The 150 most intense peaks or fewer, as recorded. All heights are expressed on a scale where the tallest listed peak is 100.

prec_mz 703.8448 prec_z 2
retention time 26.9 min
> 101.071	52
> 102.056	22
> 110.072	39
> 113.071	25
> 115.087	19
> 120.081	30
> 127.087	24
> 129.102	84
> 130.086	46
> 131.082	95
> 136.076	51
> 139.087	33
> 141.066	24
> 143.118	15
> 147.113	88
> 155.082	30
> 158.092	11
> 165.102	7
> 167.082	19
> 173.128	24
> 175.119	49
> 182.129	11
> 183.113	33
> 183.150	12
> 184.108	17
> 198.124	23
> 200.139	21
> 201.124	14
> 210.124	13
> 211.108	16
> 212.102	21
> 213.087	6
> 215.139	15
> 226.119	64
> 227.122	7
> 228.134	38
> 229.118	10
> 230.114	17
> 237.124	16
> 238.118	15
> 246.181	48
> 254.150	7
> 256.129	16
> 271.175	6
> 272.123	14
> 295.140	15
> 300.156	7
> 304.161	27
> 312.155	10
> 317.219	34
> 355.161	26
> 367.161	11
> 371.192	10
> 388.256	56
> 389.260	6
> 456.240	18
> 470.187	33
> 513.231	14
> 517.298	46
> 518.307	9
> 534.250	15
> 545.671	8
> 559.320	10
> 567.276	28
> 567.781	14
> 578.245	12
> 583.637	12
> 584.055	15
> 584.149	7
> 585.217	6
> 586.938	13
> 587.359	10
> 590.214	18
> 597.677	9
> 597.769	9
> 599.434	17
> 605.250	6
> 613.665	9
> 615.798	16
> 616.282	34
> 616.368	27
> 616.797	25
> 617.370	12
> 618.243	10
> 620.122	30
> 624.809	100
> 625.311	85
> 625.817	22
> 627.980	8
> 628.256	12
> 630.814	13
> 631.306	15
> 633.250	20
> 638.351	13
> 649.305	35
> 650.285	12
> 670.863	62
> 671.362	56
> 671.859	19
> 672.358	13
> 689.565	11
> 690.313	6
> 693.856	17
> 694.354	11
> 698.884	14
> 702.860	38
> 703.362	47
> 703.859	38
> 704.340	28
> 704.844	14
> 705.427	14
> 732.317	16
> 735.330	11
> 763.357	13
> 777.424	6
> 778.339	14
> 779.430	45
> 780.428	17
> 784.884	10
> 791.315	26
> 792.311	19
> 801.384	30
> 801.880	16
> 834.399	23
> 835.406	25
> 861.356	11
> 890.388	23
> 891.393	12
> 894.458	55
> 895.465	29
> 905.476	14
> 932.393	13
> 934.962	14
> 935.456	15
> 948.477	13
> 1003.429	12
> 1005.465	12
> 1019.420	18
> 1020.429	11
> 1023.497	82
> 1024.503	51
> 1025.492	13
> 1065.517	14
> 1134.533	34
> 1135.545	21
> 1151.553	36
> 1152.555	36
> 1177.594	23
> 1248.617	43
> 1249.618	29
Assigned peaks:
101.07: imm. Q
102.06: imm. E
129.10: y1-H2O
130.09: y1-NH3
131.08: a1
136.08: imm. Y
147.11: y1
198.12: PQ-CO internal
201.12: VE-CO internal
211.11: VE-H2O internal
226.12: PQ internal
227.12: PQ internal isotope
228.13: a2
229.12: VE internal
238.12: b2-H2O
246.18: y2
256.13: b2
272.12: EAA internal
300.16: VEA internal
317.22: y3
355.16: PQE internal
367.16: b3-NH3
371.19: VEAA internal
388.26: y4
389.26: y4 isotope
470.19: PQED internal
513.23: b4
517.30: y5
567.28: y10-H2O²⁺
567.78: y10-H2O²⁺ isotope
615.80: y11-H2O²⁺
616.37: y6
617.37: y6 isotope
624.81: y11²⁺
625.31: y11²⁺ isotope
625.82: y11²⁺ 2nd isotope
628.26: b5
633.25: PQEDY internal
732.32: PQEDYV internal
779.43: y7
780.43: y7 isotope
791.32: b6
890.39: b7
891.39: b7 isotope
894.46: y8
895.47: y8 isotope
1023.50: y9
1024.50: y9 isotope
1134.53: y10-NH3
1135.55: y10-NH3 isotope
1151.55: y10
1152.56: y10 isotope
1248.62: y11
1249.62: y11 isotope
Possible peptides: {"(cam)-TPQEDYVEAAVK": "leaning"}
Observed mass: 1405.675 Da

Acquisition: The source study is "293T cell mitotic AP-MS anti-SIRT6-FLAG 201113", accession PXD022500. Sample organism: Homo sapiens. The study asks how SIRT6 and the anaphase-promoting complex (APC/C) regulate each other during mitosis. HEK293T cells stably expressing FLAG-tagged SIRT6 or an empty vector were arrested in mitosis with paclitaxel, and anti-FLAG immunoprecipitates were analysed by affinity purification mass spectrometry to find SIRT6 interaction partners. Experimental condition: strain: HEK293T; material: cells; treatment: paclitaxel (mitotic arrest); time: mitosis; medium: DMEM with 10% fetal bovine serum; extract: anti-FLAG immunoprecipitation, in-gel digest. Cleavage enzyme: trypsin. Acquisition: HCD on Q Exactive HF.